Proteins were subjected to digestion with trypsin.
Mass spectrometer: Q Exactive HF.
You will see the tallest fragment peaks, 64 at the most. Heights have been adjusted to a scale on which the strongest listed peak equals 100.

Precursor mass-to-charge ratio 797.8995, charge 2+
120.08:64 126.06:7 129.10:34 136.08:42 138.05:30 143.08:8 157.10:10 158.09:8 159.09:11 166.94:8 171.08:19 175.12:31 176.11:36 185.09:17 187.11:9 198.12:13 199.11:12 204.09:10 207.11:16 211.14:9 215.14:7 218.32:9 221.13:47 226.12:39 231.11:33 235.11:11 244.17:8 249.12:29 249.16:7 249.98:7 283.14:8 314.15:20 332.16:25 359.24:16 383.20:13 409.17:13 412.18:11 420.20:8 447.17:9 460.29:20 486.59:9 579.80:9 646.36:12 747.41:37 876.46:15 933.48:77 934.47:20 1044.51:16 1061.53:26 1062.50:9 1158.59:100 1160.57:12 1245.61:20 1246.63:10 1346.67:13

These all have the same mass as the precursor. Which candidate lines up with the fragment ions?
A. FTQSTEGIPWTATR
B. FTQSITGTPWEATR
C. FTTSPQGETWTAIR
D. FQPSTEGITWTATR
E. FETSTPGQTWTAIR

The answer is C, FTTSPQGETWTAIR. Tally of matched b and y ions: 3 for A, 4 for B, 13 for C, 1 for D and 5 for E.

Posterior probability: 99%
Assignments:
- 1158.59: y10
- 933.48: y8
- 120.08: F immonium
- 221.13: a2
- 226.12: int. PQ
- 747.41: y6
- 231.11: b2-H2O
- 175.12: y1
- 249.12: b2
- 1061.53: y9
- 332.16: b3-H2O
- 460.29: y4
- 1245.61: y11
- 185.09: int. SP
- 359.24: y3
- 1044.51: y9-NH3
- 876.46: y7
- 1346.67: y12
- 198.12: int. PQ-CO
- 646.36: y5
- 412.18: int. PQGE
- 159.09: W immonium
- 157.10: int. SP-CO
- 579.80: y10 2+
- 283.14: int. PQG
- 158.09: y1-NH3